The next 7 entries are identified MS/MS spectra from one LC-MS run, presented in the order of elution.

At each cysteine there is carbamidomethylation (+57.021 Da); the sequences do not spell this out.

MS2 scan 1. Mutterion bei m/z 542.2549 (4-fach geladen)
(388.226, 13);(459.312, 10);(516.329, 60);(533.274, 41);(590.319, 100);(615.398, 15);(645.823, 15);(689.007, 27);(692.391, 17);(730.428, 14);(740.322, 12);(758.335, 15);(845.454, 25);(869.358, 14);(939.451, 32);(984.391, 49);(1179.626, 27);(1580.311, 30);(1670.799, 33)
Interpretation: EDEERLDDVGYDDVGGVRK [fairly high, 90%]
Mods: none
Matched intensity: 39%
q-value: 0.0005
Marked peaks: 516.329 y5, 984.391 b8-H2O, 533.274 y10++, 845.454 y8, 615.398 y6, 730.428 y7, 459.312 y4

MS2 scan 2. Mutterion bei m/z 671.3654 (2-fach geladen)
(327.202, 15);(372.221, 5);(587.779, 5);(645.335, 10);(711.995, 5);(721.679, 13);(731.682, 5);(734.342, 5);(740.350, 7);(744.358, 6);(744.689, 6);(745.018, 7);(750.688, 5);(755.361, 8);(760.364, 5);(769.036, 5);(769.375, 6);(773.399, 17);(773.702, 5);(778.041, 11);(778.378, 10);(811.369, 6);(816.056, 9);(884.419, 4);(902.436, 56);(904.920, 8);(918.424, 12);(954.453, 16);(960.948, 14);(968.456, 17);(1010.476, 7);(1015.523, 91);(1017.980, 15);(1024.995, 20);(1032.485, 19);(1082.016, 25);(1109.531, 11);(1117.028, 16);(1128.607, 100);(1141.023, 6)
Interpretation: NVIIEQSWGAPK [high, 99%]
Mods: none
Matched intensity: 49%
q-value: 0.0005
Marked peaks: 1128.607 y10, 1015.523 y9, 902.436 y8, 773.399 y7, 327.202 b3, 645.335 y6, 372.221 y4, 884.419 y8-H2O

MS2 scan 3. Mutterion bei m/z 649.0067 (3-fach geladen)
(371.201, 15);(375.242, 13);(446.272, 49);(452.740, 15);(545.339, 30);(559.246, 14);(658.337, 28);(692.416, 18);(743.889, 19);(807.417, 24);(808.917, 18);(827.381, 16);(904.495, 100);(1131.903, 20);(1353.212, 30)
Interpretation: AELEQVKQDPDFVALSR [fairly high, 90%]
Mods: none
Matched intensity: 61%
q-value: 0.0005
Marked peaks: 904.495 y8, 446.272 y4, 545.339 y5, 807.417 y14-H2O++, 692.416 y6, 452.740 y8++, 375.242 y3

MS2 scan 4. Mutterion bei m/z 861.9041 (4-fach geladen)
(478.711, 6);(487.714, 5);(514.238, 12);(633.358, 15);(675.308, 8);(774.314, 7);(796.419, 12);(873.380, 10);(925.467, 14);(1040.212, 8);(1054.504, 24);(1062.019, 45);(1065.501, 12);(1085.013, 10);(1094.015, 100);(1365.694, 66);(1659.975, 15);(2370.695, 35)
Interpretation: MVGENNEVTANVGGGSSSNKM[+15.9949]PTLEEYGTNLTK [fairly high, 90%]
Mods: oxidation on M21
Matched intensity: 78%
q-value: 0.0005
Protein: Chaperone protein ClpC1, chloroplastic (CLPC1, Q9FI56)
Taxon: Arabidopsis thaliana
Marked peaks: 1094.015 y21++, 1365.694 y12, 1062.019 y21-CH4SO++, 1054.504 y9, 633.358 y6, 925.467 y8, 1065.501 y20++, 796.419 y7, 1085.013 y21-H2O++, 873.380 b8, 774.314 b7

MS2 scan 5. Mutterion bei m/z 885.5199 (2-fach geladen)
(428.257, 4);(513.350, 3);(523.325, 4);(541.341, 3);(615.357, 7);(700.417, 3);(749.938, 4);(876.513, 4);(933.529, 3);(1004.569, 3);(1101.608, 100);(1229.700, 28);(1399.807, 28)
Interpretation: GTIVGIKPAPVIASFSGR [fairly high, 90%]
Mods: none
Matched intensity: 99%
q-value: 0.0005
Protein: Subtilisin-like protease SBT1.6 (SBT1.6, O49607)
Taxon: Arabidopsis thaliana
Marked peaks: 1101.608 y11, 1229.700 y12, 1399.807 y14, 615.357 y12++, 749.938 y15++, 428.257 b5, 876.513 precursor-H2O++, 523.325 b6-H2O, 700.417 y14++, 933.529 y9, 541.341 b6, 1004.569 y10

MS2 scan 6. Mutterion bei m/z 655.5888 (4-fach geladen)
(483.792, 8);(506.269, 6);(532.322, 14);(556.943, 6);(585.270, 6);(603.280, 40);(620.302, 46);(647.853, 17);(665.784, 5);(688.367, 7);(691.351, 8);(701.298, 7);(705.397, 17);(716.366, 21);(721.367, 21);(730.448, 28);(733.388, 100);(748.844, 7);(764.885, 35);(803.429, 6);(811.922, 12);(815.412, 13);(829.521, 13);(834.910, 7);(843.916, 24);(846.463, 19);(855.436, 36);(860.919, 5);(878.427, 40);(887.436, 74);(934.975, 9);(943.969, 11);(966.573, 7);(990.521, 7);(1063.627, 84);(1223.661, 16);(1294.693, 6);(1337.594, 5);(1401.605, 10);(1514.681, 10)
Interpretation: KTEFNILSGTSM[+15.9949]ACPHVSGAAALLK [high, 99%]
Mods: oxidation on M12
Matched intensity: 90%
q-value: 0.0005
Protein: Subtilisin-like protease SBT1.6 (SBT1.6, O49607)
Taxon: Arabidopsis thaliana
Marked peaks: 733.388 b6, 1063.627 y11, 887.436 y18++, 620.302 b5, 603.280 b5-NH3, 878.427 y18-H2O++, 855.436 y18-CH4SO++, 764.885 y15++, 730.448 y8, 843.916 y17++, 716.366 b6-NH3, 721.367 y14++, 846.463 b7, 705.397 a6, 647.853 y13++, 1223.661 y12, 532.322 y11++, 829.521 y9, 815.412 y16++, 811.922 y17-CH4SO++, 943.969 y19++, 934.975 y19-H2O++, 483.792 y10++, 834.910 y17-H2O++, 966.573 y10, 990.521 b9, 506.269 b4, 1294.693 y13

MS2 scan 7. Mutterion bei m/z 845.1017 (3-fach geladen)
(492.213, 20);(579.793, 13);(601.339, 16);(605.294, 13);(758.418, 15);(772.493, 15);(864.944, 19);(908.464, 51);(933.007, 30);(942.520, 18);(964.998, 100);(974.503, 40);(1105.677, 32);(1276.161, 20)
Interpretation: TEFNILSGTSM[+15.9949]ACPHVSGLAALLK [fairly high, 90%]
Mods: oxidation on M11
Matched intensity: 70%
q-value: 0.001
Marked peaks: 964.998 y19++, 908.464 y18++, 1105.677 y11, 933.007 y19-CH4SO++, 492.213 b4, 864.944 y17++, 772.493 y8, 605.294 b5

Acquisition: Species sampled: Arabidopsis thaliana. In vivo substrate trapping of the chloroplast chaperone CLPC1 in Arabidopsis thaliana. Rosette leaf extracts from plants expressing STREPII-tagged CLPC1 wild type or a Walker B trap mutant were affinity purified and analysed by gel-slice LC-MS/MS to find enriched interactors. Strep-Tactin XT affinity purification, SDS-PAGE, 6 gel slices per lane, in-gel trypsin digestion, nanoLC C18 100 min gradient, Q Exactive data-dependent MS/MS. Experimental condition: material: rosette leaf, StrepTactin affinity eluate. Digest: trypsin. Instrument = Q Exactive.